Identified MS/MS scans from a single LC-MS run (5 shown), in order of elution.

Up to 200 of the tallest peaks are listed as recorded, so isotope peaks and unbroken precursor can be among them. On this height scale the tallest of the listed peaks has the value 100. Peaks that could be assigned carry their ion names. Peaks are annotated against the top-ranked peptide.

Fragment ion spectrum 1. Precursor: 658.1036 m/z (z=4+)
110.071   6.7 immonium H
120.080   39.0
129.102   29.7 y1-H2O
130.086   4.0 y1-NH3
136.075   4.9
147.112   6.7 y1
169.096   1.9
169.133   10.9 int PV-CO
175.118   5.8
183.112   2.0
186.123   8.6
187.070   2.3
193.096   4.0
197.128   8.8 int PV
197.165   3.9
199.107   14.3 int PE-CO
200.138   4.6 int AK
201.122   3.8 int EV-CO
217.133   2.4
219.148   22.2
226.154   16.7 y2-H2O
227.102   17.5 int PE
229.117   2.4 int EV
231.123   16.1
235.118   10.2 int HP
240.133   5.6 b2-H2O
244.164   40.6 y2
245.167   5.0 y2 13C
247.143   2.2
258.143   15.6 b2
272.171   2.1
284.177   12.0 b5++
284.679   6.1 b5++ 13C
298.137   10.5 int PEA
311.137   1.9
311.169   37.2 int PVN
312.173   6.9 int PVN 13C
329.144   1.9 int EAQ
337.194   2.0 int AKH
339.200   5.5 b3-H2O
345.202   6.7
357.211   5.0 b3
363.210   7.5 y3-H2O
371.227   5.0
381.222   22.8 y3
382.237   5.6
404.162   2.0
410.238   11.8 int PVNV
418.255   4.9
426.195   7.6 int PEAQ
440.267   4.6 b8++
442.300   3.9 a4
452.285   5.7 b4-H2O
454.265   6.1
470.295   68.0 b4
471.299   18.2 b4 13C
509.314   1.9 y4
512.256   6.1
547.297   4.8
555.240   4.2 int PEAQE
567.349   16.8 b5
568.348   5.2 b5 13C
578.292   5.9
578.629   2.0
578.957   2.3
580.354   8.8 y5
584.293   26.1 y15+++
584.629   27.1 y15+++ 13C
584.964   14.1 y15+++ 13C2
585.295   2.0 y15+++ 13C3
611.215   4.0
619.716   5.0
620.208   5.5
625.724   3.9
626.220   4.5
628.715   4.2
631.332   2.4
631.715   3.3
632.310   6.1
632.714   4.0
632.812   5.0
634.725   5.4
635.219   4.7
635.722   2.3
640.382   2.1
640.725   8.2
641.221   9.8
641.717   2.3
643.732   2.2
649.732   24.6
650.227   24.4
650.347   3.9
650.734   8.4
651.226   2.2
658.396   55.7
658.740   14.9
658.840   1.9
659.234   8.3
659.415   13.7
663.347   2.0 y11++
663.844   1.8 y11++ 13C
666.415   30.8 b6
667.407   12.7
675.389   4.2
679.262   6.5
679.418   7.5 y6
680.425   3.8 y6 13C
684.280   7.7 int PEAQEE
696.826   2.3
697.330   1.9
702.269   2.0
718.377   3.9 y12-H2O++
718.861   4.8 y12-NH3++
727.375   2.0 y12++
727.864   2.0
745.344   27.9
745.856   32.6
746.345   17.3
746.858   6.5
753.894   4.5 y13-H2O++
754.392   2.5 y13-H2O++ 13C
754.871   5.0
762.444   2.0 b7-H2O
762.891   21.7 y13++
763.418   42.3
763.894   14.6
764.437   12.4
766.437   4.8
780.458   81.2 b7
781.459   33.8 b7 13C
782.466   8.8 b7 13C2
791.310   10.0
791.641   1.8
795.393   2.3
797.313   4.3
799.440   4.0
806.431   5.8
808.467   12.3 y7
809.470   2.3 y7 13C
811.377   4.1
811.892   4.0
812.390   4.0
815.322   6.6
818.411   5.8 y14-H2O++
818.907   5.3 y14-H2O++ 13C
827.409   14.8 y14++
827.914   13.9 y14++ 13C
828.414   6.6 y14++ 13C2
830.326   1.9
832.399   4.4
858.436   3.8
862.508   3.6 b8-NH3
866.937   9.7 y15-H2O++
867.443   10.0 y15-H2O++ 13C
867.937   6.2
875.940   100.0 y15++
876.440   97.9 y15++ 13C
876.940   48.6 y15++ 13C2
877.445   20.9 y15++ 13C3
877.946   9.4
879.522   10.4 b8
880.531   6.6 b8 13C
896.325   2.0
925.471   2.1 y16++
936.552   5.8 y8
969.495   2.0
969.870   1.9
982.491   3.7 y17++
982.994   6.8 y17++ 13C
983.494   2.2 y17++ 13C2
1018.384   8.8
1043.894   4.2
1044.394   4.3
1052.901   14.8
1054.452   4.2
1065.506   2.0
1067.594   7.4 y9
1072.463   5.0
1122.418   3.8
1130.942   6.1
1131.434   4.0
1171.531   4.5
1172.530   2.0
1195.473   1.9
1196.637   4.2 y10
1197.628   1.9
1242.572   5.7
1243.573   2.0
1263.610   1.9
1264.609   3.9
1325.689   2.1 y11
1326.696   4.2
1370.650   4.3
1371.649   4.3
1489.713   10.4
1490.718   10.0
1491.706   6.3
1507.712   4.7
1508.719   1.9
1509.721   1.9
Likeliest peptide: KEVIPVNVPEAQEEMKEVAKHPK (near certain)
Modified residues: none | Calculated monoisotopic mass: 2628.3945 Da | From protein: Bifunctional glutamate/proline--tRNA ligase (EPRS1, P07814)

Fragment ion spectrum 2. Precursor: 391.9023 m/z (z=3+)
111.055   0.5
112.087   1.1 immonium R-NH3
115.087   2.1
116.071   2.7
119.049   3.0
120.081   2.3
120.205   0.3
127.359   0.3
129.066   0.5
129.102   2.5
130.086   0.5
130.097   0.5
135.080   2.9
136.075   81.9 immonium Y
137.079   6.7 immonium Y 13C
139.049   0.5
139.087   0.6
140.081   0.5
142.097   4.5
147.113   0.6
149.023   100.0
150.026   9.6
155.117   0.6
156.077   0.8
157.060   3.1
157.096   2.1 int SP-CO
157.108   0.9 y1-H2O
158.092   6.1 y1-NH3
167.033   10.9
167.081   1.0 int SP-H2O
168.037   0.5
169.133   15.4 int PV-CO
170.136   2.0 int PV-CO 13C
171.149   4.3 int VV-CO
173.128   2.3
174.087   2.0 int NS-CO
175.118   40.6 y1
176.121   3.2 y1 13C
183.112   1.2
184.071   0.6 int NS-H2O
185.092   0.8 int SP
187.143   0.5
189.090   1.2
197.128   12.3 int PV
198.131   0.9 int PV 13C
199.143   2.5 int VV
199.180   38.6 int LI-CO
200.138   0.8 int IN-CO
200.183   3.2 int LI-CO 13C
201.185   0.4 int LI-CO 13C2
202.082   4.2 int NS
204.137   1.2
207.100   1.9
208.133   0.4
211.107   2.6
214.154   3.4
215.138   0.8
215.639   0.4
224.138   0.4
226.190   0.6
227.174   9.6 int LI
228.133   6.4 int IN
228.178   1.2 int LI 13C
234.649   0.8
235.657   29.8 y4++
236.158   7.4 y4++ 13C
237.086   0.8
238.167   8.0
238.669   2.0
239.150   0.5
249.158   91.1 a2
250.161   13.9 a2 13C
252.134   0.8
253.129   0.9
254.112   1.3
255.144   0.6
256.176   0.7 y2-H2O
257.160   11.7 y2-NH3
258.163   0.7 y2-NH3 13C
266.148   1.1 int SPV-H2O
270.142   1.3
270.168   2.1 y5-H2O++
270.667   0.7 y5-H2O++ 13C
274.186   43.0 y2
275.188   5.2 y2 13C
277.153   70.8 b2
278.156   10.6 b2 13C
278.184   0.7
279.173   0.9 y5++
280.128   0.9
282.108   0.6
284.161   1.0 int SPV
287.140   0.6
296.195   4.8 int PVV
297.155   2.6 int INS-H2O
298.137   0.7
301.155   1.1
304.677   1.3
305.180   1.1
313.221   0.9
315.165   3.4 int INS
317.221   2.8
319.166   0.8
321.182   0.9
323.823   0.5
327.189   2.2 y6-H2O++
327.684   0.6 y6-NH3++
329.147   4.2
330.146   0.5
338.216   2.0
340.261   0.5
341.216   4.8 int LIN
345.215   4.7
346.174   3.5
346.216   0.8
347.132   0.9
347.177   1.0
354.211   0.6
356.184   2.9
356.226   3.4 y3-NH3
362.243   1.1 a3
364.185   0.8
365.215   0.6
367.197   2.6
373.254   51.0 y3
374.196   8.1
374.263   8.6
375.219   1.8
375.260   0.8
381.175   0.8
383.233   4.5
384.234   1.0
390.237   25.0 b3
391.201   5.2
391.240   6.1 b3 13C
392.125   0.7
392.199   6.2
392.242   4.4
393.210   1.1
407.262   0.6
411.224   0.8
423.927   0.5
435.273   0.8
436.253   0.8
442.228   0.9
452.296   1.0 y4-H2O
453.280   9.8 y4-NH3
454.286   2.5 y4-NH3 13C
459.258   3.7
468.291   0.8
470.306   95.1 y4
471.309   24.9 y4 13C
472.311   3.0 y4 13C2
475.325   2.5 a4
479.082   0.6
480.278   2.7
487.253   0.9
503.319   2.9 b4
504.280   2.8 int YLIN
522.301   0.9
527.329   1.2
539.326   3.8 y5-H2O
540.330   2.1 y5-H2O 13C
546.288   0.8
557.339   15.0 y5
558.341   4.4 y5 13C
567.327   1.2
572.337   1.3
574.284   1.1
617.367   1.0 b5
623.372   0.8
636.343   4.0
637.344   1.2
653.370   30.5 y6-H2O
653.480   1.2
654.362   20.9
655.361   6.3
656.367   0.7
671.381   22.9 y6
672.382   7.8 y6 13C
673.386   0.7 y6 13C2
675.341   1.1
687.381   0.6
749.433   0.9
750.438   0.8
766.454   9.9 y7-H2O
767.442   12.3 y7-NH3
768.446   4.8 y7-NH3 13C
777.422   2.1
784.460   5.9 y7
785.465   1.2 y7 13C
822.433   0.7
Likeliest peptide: LYLINSPVVR (near certain)
Modified residues: none | Calculated monoisotopic mass: 1172.6917 Da | From protein: Isoleucine--tRNA ligase, cytoplasmic (IARS1, P41252)

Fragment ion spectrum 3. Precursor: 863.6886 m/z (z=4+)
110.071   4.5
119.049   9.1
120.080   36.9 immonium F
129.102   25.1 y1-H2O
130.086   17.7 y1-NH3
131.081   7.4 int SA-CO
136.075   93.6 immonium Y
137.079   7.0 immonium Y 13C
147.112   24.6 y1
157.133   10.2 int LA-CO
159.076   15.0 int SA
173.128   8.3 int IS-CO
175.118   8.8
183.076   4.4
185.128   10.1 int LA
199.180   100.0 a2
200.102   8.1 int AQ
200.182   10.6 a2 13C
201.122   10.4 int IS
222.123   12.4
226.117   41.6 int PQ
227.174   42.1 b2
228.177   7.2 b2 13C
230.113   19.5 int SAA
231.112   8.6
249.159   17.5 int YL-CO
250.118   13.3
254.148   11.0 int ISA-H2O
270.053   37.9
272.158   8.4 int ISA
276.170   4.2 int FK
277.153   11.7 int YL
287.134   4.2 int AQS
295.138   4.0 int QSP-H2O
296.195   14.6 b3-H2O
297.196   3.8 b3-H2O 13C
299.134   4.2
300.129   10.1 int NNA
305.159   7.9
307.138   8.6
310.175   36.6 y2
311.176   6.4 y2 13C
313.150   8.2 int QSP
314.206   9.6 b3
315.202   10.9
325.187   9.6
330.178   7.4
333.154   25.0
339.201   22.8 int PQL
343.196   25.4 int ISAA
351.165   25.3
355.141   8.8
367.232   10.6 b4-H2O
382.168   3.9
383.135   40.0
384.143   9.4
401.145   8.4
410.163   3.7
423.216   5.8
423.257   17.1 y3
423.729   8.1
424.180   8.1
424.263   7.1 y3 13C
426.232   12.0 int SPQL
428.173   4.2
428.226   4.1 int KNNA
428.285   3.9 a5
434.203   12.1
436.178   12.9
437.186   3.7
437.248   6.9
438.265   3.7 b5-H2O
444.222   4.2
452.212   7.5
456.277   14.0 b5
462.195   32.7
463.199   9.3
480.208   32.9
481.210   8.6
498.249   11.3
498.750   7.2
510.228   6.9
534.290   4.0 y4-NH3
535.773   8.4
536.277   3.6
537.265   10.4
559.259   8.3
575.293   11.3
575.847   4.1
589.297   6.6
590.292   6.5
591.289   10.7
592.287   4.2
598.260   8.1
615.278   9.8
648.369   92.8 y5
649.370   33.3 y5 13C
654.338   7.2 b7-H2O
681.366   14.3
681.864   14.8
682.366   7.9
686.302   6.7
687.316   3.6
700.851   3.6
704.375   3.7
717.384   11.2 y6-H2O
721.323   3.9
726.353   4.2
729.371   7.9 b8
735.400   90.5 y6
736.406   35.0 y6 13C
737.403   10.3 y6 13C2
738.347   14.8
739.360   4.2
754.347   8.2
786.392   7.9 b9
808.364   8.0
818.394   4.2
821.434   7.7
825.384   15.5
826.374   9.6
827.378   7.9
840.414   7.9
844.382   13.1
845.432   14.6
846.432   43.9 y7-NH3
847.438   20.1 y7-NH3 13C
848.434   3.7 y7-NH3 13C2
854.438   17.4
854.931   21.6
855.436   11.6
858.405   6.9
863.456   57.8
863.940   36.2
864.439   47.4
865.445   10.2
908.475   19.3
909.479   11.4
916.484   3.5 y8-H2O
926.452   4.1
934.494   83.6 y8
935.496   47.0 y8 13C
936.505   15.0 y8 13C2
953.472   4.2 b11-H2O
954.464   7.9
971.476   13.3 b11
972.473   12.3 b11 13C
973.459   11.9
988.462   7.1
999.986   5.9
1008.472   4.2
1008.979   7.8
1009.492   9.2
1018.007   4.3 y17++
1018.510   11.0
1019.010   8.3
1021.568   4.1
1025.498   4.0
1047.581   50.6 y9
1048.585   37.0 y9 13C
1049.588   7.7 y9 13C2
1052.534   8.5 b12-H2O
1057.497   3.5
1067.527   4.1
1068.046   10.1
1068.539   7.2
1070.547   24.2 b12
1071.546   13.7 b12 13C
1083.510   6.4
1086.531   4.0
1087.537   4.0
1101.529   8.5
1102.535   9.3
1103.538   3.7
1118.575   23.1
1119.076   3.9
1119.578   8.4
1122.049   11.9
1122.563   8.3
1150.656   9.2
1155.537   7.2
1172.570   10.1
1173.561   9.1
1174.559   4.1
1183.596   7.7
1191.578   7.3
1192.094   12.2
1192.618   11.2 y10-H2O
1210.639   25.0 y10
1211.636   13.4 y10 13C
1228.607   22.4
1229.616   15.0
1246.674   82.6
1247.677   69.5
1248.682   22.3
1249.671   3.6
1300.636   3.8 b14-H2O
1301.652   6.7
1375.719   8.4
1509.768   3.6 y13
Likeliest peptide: IISAASEGGANVFTVSYFKNNAYLAQSPQLYK (very likely)
Modified residues: none | Calculated monoisotopic mass: 3450.7460 Da | From protein: Aspartate--tRNA ligase, cytoplasmic (DARS1, P14868)

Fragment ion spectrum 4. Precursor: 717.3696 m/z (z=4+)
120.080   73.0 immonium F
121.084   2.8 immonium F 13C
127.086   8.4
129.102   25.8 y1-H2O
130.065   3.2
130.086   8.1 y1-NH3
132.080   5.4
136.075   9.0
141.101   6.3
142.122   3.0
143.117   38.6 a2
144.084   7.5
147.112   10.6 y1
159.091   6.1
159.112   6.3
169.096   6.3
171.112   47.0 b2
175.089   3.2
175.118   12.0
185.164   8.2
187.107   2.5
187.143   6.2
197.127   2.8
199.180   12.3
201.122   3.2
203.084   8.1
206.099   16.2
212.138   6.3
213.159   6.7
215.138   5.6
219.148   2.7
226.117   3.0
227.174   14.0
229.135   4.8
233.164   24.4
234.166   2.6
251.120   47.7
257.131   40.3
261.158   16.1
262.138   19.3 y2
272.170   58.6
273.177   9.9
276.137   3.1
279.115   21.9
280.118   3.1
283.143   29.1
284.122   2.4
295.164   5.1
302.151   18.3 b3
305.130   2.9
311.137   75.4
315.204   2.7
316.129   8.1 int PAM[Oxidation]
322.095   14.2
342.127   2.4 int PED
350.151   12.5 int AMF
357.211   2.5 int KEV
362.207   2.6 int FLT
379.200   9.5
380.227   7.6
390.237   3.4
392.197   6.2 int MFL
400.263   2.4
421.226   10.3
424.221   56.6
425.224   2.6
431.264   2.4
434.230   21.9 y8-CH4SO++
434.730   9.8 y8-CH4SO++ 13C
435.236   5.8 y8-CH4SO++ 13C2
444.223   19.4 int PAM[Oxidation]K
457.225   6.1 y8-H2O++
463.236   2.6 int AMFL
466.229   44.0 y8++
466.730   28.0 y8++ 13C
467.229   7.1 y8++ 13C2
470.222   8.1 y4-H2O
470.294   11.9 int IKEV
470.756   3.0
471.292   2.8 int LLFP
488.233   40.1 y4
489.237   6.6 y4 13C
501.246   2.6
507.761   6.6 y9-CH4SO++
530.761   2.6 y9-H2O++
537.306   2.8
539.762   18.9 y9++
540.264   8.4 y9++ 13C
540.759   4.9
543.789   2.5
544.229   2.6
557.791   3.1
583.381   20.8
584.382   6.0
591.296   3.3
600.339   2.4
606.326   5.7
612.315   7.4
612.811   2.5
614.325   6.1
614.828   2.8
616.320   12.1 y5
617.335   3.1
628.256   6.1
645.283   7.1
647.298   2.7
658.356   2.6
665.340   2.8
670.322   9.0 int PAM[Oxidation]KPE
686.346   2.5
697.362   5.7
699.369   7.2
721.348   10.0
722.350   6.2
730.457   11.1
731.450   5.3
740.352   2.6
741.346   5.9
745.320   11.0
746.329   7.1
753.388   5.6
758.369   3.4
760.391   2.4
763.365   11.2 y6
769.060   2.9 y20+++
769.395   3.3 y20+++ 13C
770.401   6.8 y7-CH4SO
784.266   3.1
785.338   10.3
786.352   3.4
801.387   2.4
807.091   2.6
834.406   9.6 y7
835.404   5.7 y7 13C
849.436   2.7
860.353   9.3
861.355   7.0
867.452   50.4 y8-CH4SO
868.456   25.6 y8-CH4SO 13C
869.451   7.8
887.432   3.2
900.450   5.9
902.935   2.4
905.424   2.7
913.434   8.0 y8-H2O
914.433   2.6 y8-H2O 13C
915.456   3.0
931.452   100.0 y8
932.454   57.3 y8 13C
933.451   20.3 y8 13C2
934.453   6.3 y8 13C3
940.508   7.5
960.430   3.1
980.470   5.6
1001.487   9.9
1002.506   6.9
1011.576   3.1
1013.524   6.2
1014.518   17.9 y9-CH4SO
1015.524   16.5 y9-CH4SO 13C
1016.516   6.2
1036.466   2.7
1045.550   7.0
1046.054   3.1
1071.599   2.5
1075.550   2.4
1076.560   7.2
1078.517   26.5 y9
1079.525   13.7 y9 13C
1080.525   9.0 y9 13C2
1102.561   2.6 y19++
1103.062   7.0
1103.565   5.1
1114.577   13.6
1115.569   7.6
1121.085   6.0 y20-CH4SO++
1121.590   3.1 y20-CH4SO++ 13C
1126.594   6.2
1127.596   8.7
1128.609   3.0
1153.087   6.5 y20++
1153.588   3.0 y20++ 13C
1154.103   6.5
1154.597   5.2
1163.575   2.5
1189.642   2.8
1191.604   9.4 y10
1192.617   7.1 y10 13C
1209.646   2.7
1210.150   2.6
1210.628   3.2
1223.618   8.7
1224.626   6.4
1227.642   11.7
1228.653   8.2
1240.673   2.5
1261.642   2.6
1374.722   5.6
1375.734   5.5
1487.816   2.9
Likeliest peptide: VAMFLTDSNNIKEVLLFPAM[Oxidation]KPEDK (near certain)
Modified residues: oxidation on M20 | Calculated monoisotopic mass: 2865.4656 Da | From protein: Lysine--tRNA ligase (KARS1, Q15046)

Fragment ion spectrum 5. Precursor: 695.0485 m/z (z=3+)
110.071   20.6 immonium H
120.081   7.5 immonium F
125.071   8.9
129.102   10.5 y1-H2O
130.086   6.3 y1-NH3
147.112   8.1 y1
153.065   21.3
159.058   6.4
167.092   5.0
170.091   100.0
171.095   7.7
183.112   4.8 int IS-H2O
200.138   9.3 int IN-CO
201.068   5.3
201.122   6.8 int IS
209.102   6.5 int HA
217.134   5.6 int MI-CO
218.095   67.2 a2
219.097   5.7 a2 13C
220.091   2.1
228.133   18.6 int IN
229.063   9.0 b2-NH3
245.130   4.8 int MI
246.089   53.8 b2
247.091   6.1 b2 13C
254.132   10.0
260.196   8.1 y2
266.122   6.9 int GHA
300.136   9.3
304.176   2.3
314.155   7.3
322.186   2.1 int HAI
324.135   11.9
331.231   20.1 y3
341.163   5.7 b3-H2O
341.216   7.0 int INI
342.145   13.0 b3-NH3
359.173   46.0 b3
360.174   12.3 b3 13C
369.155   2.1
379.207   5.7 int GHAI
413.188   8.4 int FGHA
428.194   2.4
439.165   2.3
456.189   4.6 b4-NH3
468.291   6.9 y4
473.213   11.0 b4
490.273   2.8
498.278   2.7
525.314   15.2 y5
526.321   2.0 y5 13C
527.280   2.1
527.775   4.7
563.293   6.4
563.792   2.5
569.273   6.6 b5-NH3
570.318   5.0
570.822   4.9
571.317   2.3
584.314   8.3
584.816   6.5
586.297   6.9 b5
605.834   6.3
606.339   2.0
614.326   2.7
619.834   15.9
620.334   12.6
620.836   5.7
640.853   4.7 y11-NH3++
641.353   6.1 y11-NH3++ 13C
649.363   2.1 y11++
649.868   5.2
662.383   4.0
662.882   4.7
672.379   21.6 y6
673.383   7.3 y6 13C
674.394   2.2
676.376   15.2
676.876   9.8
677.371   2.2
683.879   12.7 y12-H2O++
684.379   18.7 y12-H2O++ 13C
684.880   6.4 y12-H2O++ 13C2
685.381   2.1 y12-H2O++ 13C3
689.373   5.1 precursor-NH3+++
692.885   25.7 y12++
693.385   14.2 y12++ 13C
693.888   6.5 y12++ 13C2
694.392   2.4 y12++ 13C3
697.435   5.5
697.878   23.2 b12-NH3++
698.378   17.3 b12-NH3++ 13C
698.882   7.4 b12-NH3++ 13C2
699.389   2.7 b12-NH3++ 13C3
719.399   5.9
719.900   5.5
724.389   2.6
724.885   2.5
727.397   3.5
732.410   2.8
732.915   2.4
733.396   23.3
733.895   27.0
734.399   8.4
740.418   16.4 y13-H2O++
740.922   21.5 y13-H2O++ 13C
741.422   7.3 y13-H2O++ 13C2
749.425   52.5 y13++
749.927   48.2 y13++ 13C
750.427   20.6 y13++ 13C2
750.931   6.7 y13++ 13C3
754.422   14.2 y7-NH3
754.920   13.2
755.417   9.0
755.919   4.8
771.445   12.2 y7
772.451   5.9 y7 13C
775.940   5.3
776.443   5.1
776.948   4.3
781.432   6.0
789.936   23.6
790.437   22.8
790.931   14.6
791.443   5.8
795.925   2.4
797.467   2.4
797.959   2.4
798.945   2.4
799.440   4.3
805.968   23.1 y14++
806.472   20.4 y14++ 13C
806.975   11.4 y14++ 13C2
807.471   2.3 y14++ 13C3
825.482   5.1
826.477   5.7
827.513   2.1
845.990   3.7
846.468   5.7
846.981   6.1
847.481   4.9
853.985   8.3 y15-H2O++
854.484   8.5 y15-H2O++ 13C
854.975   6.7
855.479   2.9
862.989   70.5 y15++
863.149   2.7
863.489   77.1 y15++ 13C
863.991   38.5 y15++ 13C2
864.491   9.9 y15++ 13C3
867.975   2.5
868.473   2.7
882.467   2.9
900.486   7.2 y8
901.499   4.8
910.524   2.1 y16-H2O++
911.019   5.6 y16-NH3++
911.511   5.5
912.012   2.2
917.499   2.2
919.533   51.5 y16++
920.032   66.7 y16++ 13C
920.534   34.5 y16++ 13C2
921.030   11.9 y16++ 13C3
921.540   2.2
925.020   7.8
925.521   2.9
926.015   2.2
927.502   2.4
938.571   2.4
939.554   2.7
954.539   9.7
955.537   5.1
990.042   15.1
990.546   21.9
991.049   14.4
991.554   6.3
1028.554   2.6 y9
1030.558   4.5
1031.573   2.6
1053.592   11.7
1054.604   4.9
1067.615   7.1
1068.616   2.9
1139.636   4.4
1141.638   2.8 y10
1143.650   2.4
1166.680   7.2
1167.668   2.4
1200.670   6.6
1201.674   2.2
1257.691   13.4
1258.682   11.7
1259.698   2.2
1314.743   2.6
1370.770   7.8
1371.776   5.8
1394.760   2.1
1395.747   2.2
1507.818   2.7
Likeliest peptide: NMINIISRLQEVFGHAIK (near certain)
Modified residues: none | Calculated monoisotopic mass: 2082.1408 Da | From protein: Arginine--tRNA ligase, cytoplasmic (RARS1, P54136)

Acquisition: organism=Homo sapiens. The digestion used trypsin. Dissociation method: HCD.